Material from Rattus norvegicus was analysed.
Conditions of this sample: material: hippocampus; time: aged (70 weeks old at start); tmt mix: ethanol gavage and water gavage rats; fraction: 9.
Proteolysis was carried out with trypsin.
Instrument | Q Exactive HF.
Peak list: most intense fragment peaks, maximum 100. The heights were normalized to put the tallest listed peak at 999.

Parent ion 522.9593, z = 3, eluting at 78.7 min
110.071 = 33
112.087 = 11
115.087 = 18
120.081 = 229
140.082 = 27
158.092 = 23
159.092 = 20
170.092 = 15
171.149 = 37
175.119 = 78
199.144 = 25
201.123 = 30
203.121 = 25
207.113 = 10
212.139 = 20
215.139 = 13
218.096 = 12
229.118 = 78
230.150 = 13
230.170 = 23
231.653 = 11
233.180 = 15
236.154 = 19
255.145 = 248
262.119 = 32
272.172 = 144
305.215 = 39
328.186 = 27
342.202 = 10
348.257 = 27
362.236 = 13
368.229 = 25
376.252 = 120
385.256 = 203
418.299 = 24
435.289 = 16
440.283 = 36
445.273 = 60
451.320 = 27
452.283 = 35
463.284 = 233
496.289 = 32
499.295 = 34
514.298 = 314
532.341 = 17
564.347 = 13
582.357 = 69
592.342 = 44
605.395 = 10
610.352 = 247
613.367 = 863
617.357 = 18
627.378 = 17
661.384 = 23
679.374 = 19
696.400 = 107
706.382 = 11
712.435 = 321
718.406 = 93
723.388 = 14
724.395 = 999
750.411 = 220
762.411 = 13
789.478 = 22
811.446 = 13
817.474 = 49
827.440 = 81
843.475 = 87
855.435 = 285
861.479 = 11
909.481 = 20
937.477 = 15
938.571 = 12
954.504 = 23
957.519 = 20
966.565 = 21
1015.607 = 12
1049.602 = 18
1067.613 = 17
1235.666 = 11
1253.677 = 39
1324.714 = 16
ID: [TMTpro]-ASFNMVVEIPR
P(correct): 99%
Calculated mass: 1565.8560 Da; Error: +0.0 ppm; Share of listed intensity explained: 82%; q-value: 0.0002; Neutral mass: 1565.856 Da; Order not shown by the fragments: none
Annotated peaks:
m/z 112.087: imm R-NH3
m/z 120.081: imm F
m/z 158.092: y1-NH3
m/z 171.149: int VV-CO
m/z 175.119: y1
m/z 199.144: int VV
m/z 201.123: int VE-CO
m/z 229.118: int VE
m/z 255.145: y2-NH3
m/z 262.119: int FN
m/z 272.172: y2
m/z 305.215: whole tag
m/z 328.186: int VVE
m/z 342.202: int VEI
m/z 348.257: a1
m/z 368.229: y3-NH3
m/z 376.252: b1
m/z 385.256: y3
m/z 435.289: a2
m/z 445.273: b2-H2O
m/z 463.284: b2
m/z 496.289: y4-H2O
m/z 514.298: y4
m/z 582.357: a3
m/z 592.342: b3-H2O
m/z 610.352: b3
m/z 613.367: y5
m/z 696.400: a4
m/z 706.382: b4-H2O
m/z 712.435: y6
m/z 724.395: b4
m/z 827.440: a5
m/z 843.475: y7
m/z 855.435: b5
m/z 937.477: b6-NH3
m/z 954.504: b6
m/z 957.519: y8